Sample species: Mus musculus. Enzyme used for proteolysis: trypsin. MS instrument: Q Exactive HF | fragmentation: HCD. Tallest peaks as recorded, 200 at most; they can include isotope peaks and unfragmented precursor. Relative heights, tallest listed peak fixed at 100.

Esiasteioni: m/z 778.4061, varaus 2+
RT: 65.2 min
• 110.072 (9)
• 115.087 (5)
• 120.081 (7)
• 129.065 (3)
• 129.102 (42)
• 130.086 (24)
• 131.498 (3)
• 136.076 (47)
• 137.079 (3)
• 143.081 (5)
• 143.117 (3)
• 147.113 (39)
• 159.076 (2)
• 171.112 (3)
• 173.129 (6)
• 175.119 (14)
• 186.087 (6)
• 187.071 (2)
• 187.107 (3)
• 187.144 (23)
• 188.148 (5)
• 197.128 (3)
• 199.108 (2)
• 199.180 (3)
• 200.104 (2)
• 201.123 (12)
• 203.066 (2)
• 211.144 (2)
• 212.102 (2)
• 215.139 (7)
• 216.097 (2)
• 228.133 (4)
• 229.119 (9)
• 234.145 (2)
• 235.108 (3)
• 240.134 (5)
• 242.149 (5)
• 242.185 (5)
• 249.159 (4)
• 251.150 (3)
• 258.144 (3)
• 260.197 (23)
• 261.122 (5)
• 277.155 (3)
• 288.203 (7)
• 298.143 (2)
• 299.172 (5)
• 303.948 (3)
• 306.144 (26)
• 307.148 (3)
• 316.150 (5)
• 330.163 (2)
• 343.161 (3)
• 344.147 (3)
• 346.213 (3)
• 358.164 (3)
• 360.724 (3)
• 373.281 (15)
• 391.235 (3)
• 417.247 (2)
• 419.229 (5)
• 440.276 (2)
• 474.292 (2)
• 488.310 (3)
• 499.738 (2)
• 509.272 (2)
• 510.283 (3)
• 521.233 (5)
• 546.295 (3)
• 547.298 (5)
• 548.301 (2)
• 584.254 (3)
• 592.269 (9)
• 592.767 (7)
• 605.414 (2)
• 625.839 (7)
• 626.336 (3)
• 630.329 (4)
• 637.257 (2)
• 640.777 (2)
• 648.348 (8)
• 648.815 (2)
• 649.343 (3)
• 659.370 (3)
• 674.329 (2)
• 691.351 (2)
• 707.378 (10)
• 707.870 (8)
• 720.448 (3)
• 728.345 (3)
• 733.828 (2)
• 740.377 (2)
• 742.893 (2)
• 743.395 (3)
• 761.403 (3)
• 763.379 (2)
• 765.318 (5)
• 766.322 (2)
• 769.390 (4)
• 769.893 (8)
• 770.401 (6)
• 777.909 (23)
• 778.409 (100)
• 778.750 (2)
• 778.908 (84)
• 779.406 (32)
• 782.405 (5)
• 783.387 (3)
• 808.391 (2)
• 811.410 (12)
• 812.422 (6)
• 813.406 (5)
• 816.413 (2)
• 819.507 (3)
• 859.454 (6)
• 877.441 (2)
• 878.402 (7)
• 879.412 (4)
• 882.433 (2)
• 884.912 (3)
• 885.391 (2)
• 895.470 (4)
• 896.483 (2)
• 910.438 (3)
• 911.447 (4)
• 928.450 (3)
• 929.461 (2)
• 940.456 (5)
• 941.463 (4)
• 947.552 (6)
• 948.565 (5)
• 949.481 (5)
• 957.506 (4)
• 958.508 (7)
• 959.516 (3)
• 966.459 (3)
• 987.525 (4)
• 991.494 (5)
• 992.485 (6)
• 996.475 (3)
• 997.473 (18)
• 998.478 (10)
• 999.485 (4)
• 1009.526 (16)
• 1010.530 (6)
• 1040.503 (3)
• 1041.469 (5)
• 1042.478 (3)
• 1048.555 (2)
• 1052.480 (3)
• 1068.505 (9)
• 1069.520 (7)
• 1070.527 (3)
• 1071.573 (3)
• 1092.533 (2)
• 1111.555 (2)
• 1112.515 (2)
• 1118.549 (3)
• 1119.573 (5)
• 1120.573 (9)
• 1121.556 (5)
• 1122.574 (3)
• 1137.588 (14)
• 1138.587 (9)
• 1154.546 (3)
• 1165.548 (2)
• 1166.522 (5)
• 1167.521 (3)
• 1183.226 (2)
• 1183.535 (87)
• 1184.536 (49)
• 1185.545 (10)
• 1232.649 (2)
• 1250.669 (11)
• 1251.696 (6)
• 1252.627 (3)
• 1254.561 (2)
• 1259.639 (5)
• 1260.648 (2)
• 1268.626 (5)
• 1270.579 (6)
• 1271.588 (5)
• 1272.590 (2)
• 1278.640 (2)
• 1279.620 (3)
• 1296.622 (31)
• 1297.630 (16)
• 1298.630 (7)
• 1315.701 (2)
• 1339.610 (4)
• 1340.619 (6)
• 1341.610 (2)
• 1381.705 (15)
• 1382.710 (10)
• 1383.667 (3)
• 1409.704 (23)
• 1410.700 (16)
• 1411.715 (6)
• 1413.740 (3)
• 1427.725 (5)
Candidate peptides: unassigned